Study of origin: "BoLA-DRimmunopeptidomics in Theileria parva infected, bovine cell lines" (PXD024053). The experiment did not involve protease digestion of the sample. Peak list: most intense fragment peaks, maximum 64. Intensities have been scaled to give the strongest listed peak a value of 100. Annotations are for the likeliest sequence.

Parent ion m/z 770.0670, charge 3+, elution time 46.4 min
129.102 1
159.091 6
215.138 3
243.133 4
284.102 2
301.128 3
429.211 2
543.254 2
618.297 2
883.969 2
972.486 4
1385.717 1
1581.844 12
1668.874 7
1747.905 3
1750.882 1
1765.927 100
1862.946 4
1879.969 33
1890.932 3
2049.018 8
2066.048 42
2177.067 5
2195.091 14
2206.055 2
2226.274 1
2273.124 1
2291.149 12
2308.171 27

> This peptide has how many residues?
A total of 19 residues.

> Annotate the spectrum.
imm(W): 159.091
a2: 215.138
b2: 243.133
int. WN: 301.128
b3: 429.211
b4: 543.254
y4: 618.297
y7: 972.486
y11: 1385.717
y13: 1581.844
y14: 1668.874
y15-H2O: 1747.905
y15: 1765.927
y16-NH3: 1862.946
y16: 1879.969
y17-NH3: 2049.018
y17: 2066.048
y18-H2O: 2177.067
y18: 2195.091
precursor: 2308.171

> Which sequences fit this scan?
IEWNPSPVGRVTPKEWREQ
Posterior probability: 0.99

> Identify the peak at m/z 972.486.
That peak, m/z 972.486, is y7: the last 7 residues (PKEWREQ), charge 1+.